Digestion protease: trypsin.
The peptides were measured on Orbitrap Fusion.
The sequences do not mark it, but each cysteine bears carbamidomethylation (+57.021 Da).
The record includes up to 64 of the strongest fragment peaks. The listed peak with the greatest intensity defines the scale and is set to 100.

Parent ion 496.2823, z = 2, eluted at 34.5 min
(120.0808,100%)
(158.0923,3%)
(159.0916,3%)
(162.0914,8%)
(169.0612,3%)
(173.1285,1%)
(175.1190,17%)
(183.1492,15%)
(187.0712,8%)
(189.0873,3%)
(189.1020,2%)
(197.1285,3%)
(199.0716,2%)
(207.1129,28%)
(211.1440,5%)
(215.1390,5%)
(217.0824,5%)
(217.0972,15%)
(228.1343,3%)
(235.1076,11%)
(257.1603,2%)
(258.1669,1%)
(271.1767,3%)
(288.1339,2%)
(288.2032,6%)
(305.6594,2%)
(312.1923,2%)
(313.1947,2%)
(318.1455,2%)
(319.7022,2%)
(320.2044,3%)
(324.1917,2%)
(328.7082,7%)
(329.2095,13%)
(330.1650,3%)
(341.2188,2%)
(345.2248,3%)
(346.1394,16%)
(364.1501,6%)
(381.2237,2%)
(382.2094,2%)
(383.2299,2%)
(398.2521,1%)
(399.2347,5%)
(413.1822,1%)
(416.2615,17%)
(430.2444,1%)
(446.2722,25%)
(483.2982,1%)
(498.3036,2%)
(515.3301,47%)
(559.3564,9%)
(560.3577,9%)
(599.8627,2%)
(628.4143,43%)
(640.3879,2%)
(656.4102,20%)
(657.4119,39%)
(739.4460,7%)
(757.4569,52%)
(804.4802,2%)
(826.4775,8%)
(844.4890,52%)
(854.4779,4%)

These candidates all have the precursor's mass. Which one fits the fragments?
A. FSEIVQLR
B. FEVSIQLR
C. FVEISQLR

FSEIVQLR, labeled A.

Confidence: 99%
Marked peaks: y1 175.1190, y2 288.2032, y3 416.2615, y4 515.3301, y4++ 258.1669, y5 628.4143, y6 757.4569, y7 844.4890, b2 235.1076, b3 364.1501, y1-NH3 158.0923, y2-NH3 271.1767, y3-H2O 398.2521, y3-NH3 399.2347, y4-NH3 498.3036, y6-H2O 739.4460, y7-H2O 826.4775, b2-H2O 217.0972, b3-H2O 346.1394, a2 207.1129, internal SE-CO 189.0873, internal SE-H2O 199.0716, internal SE 217.0824, internal VQ 228.1343, internal SEI 330.1650, internal IVQ 341.2188, immonium F 120.0808